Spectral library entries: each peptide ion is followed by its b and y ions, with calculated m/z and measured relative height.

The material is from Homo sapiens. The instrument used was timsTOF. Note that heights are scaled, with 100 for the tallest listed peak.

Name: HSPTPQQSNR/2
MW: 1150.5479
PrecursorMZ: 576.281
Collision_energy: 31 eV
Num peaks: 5
504.252 79 y4
729.364 64 y6
830.411 100 y7
927.464 47 y8
1014.496 22 y9

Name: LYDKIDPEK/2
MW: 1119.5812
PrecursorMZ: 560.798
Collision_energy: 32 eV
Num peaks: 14
276.155 4 y2
277.155 11 b2
373.208 100 y3
392.182 17 b3
488.235 29 y4
520.277 11 b4
601.319 23 y5
633.361 14 b5
729.414 31 y6
748.388 44 b6
844.441 63 y7
845.440 26 b7
974.483 20 b8
1007.504 15 y8

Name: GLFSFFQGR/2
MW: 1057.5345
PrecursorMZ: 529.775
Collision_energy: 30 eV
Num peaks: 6
232.140 49 y2
360.199 47 y3
507.267 43 y4
654.336 100 y5
741.368 98 y6
888.436 92 y7

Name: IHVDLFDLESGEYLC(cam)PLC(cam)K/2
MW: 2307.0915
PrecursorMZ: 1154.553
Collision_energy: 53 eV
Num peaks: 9
307.143 100 y2
350.219 29 b3
465.246 43 b4
517.280 46 y4
578.330 17 b5
790.395 67 y6
1082.552 51 b9
1139.522 48 y9
1226.554 77 y10

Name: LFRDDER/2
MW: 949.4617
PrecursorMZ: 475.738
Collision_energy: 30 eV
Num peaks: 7
304.162 88 y2
417.261 41 b3
419.188 67 y3
532.288 87 b4
534.215 41 y4
647.315 100 b5
776.357 50 b6